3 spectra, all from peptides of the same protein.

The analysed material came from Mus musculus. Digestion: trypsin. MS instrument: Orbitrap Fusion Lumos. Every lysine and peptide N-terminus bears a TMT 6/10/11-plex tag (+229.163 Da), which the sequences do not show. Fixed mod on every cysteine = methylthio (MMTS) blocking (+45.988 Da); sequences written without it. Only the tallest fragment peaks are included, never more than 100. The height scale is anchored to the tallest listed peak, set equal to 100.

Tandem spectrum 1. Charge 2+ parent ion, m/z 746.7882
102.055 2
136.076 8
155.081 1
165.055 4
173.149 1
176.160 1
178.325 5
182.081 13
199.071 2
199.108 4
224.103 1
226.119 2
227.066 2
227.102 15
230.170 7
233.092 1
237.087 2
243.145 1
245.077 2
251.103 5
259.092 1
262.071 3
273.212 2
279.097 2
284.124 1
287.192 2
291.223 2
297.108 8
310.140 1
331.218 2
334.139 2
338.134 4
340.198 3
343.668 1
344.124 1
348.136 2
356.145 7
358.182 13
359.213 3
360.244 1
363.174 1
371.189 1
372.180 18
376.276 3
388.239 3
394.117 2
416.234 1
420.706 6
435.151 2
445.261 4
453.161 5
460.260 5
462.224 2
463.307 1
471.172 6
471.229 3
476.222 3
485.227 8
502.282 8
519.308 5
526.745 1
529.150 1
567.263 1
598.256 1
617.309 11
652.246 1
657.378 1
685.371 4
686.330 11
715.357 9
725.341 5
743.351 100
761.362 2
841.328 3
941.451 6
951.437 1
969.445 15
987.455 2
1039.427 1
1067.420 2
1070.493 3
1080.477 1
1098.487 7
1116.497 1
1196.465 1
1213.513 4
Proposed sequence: GTGGDS[Phospho]GPEEDY
Assignment confidence: 0.99
Other possibilities: none
What each peak is:
* 102.055 = immonium E
* 136.076 = immonium Y
* 155.081 = internal GP
* 182.081 = y1
* 199.108 = internal PE-CO
* 227.066 = internal ED-H2O
* 227.102 = internal PE
* 230.170 = whole tag
* 245.077 = internal ED
* 259.092 = internal EE
* 279.097 = y2-H2O
* 284.124 = internal GPE
* 287.192 = b1
* 297.108 = y2
* 338.134 = internal PEE-H2O
* 356.145 = internal PEE
* 360.244 = a2
* 388.239 = b2
* 445.261 = b3
* 471.172 = internal PEED
* 502.282 = b4
* 617.309 = b5
* 652.246 = y5
* 686.330 = b6-H3PO4
* 743.351 = b7-H3PO4
* 841.328 = b7
* 969.445 = b9-H3PO4
* 1039.427 = a9
* 1067.420 = b9
* 1098.487 = b10-H3PO4
* 1196.465 = b10
* 1213.513 = b11-H3PO4

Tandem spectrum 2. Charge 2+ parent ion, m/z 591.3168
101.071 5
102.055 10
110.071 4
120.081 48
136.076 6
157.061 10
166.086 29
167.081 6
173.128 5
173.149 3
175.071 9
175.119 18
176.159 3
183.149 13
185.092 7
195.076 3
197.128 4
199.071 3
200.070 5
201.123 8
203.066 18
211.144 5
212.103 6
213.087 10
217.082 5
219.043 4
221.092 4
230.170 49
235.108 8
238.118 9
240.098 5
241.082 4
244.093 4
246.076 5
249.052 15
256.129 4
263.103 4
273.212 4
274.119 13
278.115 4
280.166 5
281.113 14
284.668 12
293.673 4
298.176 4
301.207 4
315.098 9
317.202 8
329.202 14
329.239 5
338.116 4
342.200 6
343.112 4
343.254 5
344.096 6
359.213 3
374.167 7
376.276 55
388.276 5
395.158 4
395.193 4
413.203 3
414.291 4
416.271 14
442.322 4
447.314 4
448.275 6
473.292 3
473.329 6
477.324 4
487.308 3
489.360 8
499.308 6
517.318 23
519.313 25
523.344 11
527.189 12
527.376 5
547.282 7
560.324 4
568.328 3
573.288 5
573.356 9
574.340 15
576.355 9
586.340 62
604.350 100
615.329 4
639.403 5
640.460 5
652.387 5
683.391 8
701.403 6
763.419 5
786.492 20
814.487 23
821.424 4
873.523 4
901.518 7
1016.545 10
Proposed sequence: SVTSPISDF
Assignment confidence: 0.99
Other possibilities: none
What each peak is:
* 120.081 = immonium F
* 166.086 = y1
* 230.170 = whole tag
* 263.103 = y2-H2O
* 280.166 = internal SPI-H2O
* 281.113 = y2
* 298.176 = internal SPI
* 317.202 = b1
* 388.276 = a2
* 413.203 = internal PISD
* 416.271 = b2
* 499.308 = b3-H2O
* 517.318 = b3
* 576.355 = a4
* 586.340 = b4-H2O
* 604.350 = b4
* 683.391 = b5-H2O
* 701.403 = b5
* 786.492 = a6
* 814.487 = b6
* 873.523 = a7
* 901.518 = b7
* 1016.545 = b8

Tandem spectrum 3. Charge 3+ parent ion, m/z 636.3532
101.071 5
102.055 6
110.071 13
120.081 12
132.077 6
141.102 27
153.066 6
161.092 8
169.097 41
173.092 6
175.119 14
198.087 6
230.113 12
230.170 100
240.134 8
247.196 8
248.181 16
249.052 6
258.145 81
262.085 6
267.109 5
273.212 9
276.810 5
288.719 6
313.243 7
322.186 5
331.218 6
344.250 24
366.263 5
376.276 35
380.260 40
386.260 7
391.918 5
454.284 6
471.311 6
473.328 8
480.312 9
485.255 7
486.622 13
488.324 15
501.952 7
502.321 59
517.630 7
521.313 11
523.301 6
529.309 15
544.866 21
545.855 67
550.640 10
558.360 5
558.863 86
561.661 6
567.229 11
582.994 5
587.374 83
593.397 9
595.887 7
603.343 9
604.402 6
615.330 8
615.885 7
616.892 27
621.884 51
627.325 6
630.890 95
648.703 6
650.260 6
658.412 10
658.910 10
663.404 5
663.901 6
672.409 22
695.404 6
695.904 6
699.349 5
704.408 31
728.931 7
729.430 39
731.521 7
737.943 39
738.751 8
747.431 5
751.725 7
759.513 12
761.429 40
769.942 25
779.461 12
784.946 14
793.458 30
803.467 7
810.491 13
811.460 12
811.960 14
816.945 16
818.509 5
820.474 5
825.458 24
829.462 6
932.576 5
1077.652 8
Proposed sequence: TAKPFLGSM[Oxidation]NQPAA
Assignment confidence: 0.99
Other possibilities: none
What each peak is:
* 101.071 = immonium Q
* 120.081 = immonium F
* 161.092 = y2
* 230.170 = whole tag
* 240.134 = y3-H2O
* 258.145 = y3
* 331.218 = b1
* 380.260 = b3 2+
* 502.321 = b5 2+
* 558.863 = b6 2+
* 587.374 = b7 2+
* 621.884 = b8-H2O 2+
* 630.890 = b8 2+
* 695.404 = b9-H2O 2+
* 695.904 = b9-H2O 2+ isotope
* 704.408 = b9 2+
* 731.521 = a3
* 759.513 = b3
* 761.429 = b10 2+
* 816.945 = b11-NH3 2+
* 825.458 = b11 2+

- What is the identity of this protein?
  Synaptopodin-2 (Synpo2, Q91YE8).

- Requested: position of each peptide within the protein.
  TAKPFLGSMNQPAA (580-593), SVTSPISDF (600-608), GTGGDSGPEEDY (714-725).

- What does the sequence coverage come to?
  3% (35 of 1087 residues).